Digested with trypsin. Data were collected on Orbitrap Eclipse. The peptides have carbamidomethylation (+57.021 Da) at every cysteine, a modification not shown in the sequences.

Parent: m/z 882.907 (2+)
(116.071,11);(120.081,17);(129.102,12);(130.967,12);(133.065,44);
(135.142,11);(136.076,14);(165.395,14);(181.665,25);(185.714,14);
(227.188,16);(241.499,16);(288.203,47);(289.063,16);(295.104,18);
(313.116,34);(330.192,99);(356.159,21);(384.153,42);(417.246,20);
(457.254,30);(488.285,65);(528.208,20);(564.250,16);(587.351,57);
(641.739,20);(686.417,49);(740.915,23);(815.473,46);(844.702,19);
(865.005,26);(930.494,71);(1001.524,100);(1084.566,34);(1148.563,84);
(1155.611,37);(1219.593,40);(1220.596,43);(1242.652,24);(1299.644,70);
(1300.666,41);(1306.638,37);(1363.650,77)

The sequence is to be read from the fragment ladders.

Precursor at m/z 882.907 and 2+, hence neutral mass 1763.799 Da.

With water plus a proton (19.018) as the starting point, the y ladder from the C-terminus reads:
y2 288.203: +269.185 = perhaps L/I + R (order unknown)
y3 417.246: +129.043 = E
y4 488.285: +71.039 = A
y5 587.351: +99.066 = V
y6 686.417: +99.066 = V
y7 815.473: +129.056 = E
y8 930.494: +115.021 = D
y9 1001.524: +71.030 = A
y10 1148.563: +147.039 = M(+15.99)
y11 1219.593: +71.030 = A
y12 1306.638: +87.045 = S
y13 1363.650: +57.012 = G
Last y ion to MH+: 401.16 = an open gap

Sequence with mass gaps: {401.16}GSAM[+15.9949]ADEVVAE{269.185}.

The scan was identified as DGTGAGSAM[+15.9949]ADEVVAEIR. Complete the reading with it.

401.16 = DGTGA (calculated 401.155)
269.185 = IR (calculated 269.185)
Calculated mass 1763.800 Da; observed 1763.799 Da.

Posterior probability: 99%
Peak identities: 288.203 (y2); 313.116 (b4-H2O); 384.153 (b5-H2O); 417.246 (y3); 488.285 (y4); 528.208 (b7-H2O); 587.351 (y5); 686.417 (y6); 815.473 (y7); 930.494 (y8); 1001.524 (y9); 1084.566 (y10-CH4SO); 1148.563 (y10); 1219.593 (y11); 1220.596 (y11 iso1); 1306.638 (y12); 1363.650 (y13)